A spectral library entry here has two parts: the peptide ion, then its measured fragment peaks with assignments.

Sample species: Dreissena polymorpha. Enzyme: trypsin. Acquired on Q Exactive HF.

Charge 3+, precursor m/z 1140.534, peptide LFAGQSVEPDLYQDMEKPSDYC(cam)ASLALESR
- (234.167 4)
- (240.135 5)
- (257.124 11) = int AGQ
- (261.159 28) = b2
- (262.149 15) = y2
- (282.181 4)
- (326.176 9)
- (332.196 8) = b3
- (344.155 3) = int AGQS
- (345.224 4)
- (391.193 5) = y3
- (404.191 7) = int FAGQ
- (407.154 4) = int YQD
- (409.209 6)
- (429.249 5)
- (437.203 7)
- (461.236 4)
- (472.256 5)
- (489.222 4)
- (504.277 8) = y4
- (517.274 3) = b5
- (572.264 4)
- (575.314 11) = y5
- (600.268 5)
- (617.287 6)
- (688.391 4) = y6
- (732.318 12) = int PDLYQD
- (775.432 8) = y7
- (798.881 5) = y14++
- (846.479 7) = y8
- (992.401 9)
- (1006.497 8) = y9
- (1033.533 4)
- (1041.964 3) = y18-NH3++
- (1120.496 7)
- (1121.485 6)
- (1132.014 5) = y19++
- (1169.564 27) = y10
- (1188.557 7) = y20++
- (1189.046 11)
- (1189.532 7)
- (1284.597 6) = y11
- (1294.584 30) = y22++
- (1296.568 4)
- (1350.109 6) = y23-H2O++
- (1350.602 12) = y23-NH3++
- (1359.113 7) = y23++
- (1359.612 13) = y23++ 13C
- (1360.097 9)
- (1371.609 5) = y12
- (1374.666 12)
- (1408.640 4) = y24++
- (1409.139 8) = y24++ 13C
- (1410.094 4)
- (1419.607 4)
- (1450.662 4) = y13-H2O
- (1452.155 9) = y25++
- (1468.672 100) = y13
- (1544.702 4) = y27++
- (1596.770 17) = y14
- (1725.811 7) = y15
- (1856.855 10) = y16
- (1971.888 8) = y17
- (2100.971 4)
Probability correct: 99%

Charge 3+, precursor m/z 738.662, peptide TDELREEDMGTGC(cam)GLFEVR
- (155.082 6)
- (157.135 10)
- (158.094 10) = y1-NH3
- (159.077 11) = int GT
- (171.077 13)
- (173.130 12)
- (175.119 39) = y1
- (183.150 10)
- (185.129 5)
- (189.088 6) = a2
- (197.165 9)
- (198.088 5)
- (201.124 11)
- (215.140 10) = int EL-CO
- (217.082 20) = b2
- (218.061 10) = int GC(cam)
- (226.119 13)
- (227.103 9)
- (228.136 12)
- (243.135 5) = int EL
- (258.146 11)
- (260.199 6)
- (274.187 62) = y2
- (276.158 11)
- (277.119 6) = int FE
- (292.167 6)
- (293.114 5)
- (318.146 17)
- (331.144 5) = int C(cam)GL
- (350.135 5)
- (403.231 30) = y3
- (431.230 19)
- (479.180 5)
- (494.718 6) = b8++
- (495.250 5)
- (502.250 27)
- (511.263 5)
- (544.316 5)
- (550.298 60) = y4
- (616.294 6)
- (643.306 6)
- (663.383 26) = y5
- (720.404 100) = y6
- (744.354 5) = b6
- (772.345 23)
- (779.359 6)
- (850.446 16)
- (865.415 5)
- (873.403 11) = b7
- (880.435 41) = y7
- (887.383 6)
- (888.405 13)
- (902.434 5)
- (916.435 5)
- (937.453 64) = y8
- (988.421 94) = b8
- (989.466 48)
- (990.496 21)
- (1038.511 13) = y9
- (1063.561 5)
- (1077.523 5) = y10-H2O
- (1095.528 26) = y10
- (1119.454 21) = b9
- (1176.484 26) = b10
Probability correct: 99%

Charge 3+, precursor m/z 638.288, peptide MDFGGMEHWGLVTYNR
- (136.076 32) = immonium Y
- (143.081 6)
- (147.113 8)
- (159.091 23) = immonium W
- (173.128 15) = int VT-CO
- (174.058 24)
- (175.119 26) = y1
- (187.144 6)
- (197.128 13)
- (201.069 35)
- (201.124 12) = int VT
- (202.054 8)
- (206.099 6)
- (215.139 30)
- (219.080 30) = a2
- (221.103 6)
- (226.155 7)
- (235.107 16)
- (237.123 6)
- (243.134 6)
- (247.075 48) = b2
- (249.098 7) = int EH-H2O
- (251.122 14)
- (260.197 13)
- (262.119 8) = int FGG
- (267.109 12) = int EH
- (272.135 10) = y2-NH3
- (279.115 6)
- (289.162 7) = y2
- (296.152 8) = int HW-CO
- (324.145 8) = int HW
- (331.220 9)
- (362.153 10)
- (452.223 12) = y3
- (455.229 7)
- (484.198 8)
- (512.193 14)
- (536.246 6) = y4-NH3
- (553.272 39) = y4
- (573.297 15) = y9++
- (618.294 6)
- (631.265 9) = b11++
- (652.343 25) = y5
- (659.260 8)
- (698.266 10)
- (712.879 6)
- (713.385 7)
- (760.354 17) = y13++
- (765.422 14) = y6
- (774.289 5)
- (802.445 10)
- (803.433 9)
- (811.930 15)
- (817.353 5)
- (822.446 100) = y7
- (833.897 9) = y14++
- (845.343 6)
- (891.404 8) = y15++
- (991.498 7) = y8-NH3
- (1008.525 94) = y8
- (1015.460 5)
- (1128.567 6) = y9-NH3
- (1145.590 26) = y9
- (1274.642 12) = y10
Probability correct: 99%

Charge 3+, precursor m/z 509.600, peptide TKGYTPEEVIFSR
- (110.071 16)
- (116.071 5)
- (120.081 34) = immonium F
- (129.102 40)
- (130.066 27)
- (130.086 10)
- (136.076 62) = immonium Y
- (147.113 14)
- (155.081 12)
- (158.092 15) = y1-NH3
- (159.092 36)
- (170.059 5)
- (173.092 13)
- (173.128 19)
- (175.119 53) = y1
- (183.076 10)
- (185.129 5)
- (185.165 26) = int VI-CO
- (187.087 5)
- (199.107 11) = int TP
- (201.088 16)
- (201.123 17)
- (212.952 11)
- (212.977 7)
- (213.160 10) = int VI
- (218.150 19)
- (227.102 25) = int PE
- (233.164 10)
- (235.108 5) = int FS
- (243.109 5)
- (245.124 16) = y2-NH3
- (258.121 6)
- (262.151 19) = y2
- (294.155 14)
- (347.192 5)
- (356.144 16) = int PEE
- (387.163 6)
- (392.193 14) = y3-NH3
- (409.219 100) = y3
- (432.221 5) = b4-H2O
- (450.243 30)
- (478.231 10)
- (488.760 5) = y8++
- (522.304 98) = y4
- (533.272 28) = b5-H2O
- (551.281 20) = b5
- (554.257 5)
- (587.307 29)
- (604.310 28)
- (621.372 45) = y5
- (701.320 19)
- (702.323 19)
- (717.390 15)
- (718.400 21)
- (750.413 37) = y6
- (771.424 13)
- (777.374 13) = b7
- (816.341 17)
- (817.337 23)
- (879.453 12) = y7
- (888.398 5)
- (903.385 27)
- (904.388 43)
- (906.426 21) = b8
Probability correct: 98%

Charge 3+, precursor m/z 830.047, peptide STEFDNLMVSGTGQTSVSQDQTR
- (171.077 17) = b2-H2O
- (175.119 15) = y1
- (186.088 5) = int GQ
- (189.088 11) = b2
- (200.139 4) = int NL-CO
- (203.122 4) = int MV-CO
- (213.086 4)
- (213.268 5)
- (216.097 4) = int SQ
- (228.135 5) = int NL
- (230.076 7) = int DN
- (231.114 5) = int MV
- (246.108 4) = int SGT
- (269.125 3) = int TGQ-H2O
- (276.166 11) = y2
- (287.135 6) = int TGQ
- (300.118 18) = b3-H2O
- (302.146 4)
- (318.126 7) = b3
- (343.162 9) = int DNL
- (344.157 5) = int GTGQ
- (359.175 4) = int NLM
- (377.146 6) = int FDN
- (404.225 27) = y3
- (413.176 6)
- (431.188 5)
- (490.228 5) = int FDNL
- (496.212 4)
- (514.229 5)
- (519.252 19) = y4
- (532.242 5)
- (567.287 5)
- (580.224 4) = b5
- (601.261 6)
- (630.283 4) = y5-NH3
- (647.312 18) = y5
- (648.307 6)
- (659.234 4)
- (677.245 8) = b6-NH3
- (700.314 6)
- (716.336 4) = y6-H2O
- (717.330 9)
- (718.320 3)
- (734.343 100) = y6
- (762.335 4)
- (772.323 7)
- (788.411 14)
- (790.322 6) = b7-NH3
- (807.356 12) = b7
- (833.411 34) = y7
- (920.442 52) = y8
- (938.393 4) = b8
- (1003.471 4) = y9-H2O
- (1004.466 5) = y9-NH3
- (1021.490 48) = y9
- (1037.468 4) = b9
- (1132.527 5) = y10-NH3
- (1149.550 6) = y10
- (1189.554 4) = y11-NH3
- (1206.564 14) = y11
- (1364.644 6) = y13
- (1416.643 4)
- (1433.675 5) = y14-H2O
- (1451.648 9)
Probability correct: 99%